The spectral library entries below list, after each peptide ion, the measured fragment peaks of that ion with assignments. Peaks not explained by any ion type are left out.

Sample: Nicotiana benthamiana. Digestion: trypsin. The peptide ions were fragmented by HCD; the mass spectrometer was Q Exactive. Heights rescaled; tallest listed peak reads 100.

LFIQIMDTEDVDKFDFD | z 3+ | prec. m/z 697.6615
233.164 [90][a(2)] 242.149 [66][IQ internal] 244.129 [19][DK internal] 261.159 [100][b(2)] 263.101 [15][y(2)-H2O]
281.113 [36][y(2)] 346.124 [18][DTE internal] 355.233 [22][IQI internal] 374.242 [33][b(3)] 389.217 [33][FIQ internal]
391.197 [23][DKF internal] 461.151 [13][DTED internal] 502.301 [60][b(4)] 506.223 [24][DKFD internal] 615.389 [35][b(5)]
653.290 [21][y(5)-H2O] 671.305 [23][y(5)] 768.321 [13][y(6)-H2O] 786.326 [75][y(6)] 861.456 [12][b(7)]
867.394 [16][y(7)-H2O] 885.393 [30][y(7)] 1000.422 [36][y(8)]
Match confidence: firm, 99%